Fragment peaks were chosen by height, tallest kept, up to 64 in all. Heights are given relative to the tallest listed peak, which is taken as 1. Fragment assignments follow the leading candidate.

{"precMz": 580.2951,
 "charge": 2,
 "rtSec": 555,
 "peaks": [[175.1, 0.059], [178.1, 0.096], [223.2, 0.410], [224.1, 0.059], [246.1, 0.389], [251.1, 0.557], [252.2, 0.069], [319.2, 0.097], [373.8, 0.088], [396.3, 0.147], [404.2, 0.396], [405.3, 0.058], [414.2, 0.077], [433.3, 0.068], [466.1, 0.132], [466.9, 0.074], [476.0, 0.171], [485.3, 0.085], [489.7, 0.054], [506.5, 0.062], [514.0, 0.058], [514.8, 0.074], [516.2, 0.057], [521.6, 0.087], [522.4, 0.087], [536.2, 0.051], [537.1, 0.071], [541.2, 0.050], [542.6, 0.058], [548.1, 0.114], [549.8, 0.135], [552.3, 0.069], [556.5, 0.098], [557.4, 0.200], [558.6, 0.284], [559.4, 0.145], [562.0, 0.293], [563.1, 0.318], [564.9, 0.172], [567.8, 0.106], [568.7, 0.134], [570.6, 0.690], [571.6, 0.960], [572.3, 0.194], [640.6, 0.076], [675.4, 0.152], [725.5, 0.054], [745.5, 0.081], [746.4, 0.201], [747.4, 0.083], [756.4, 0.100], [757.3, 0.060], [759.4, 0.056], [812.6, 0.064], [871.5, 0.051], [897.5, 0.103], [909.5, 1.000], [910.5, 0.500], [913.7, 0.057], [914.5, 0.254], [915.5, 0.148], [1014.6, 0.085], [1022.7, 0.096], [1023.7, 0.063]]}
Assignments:
175.1 → y1+ +R
404.2 → y4+ +ATG
675.4 → y7+ +VGD
746.4 → y8+ +A
373.8 → y8++
909.5 → y9+ +Y
1022.7 → y10+ +I
251.1 → b2+ +HI
414.2 → b3+ +Y
485.3 → b4+ +A
756.4 → b7+ +VGD
396.3 → b3-H2O+
223.2 → a2+
571.6 → precursor-H2O++
405.3 → y4+ M+1
747.4 → y8+ M+1
757.3 → b7+ M+1
910.5 → y9+ M+1
1023.7 → y10+ M+1
Matches:
  HIYAVGDATGR (99%)
Modified residues: none
Molecular formula: C50H78N16O16
Mass error: -2.2 ppm
Matched intensity: 47%
Bonds covered: 6 of 10
Protein: Dihydrolipoamide dehydrogenase, point mutation (Tb08.10K10.200, Q57YU0)
Protein positions: 350-360

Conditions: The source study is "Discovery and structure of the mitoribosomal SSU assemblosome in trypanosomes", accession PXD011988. The biological source of the sample is Trypanosoma brucei brucei TREU927. Recorded for this sample: strain: TREU927; material: affinity-purified mitoribosomal small subunit assembly intermediate. The proteins had been digested by trypsin. Which instrument? LTQ Orbitrap Elite. Fragment tolerance: 0.5 m/z.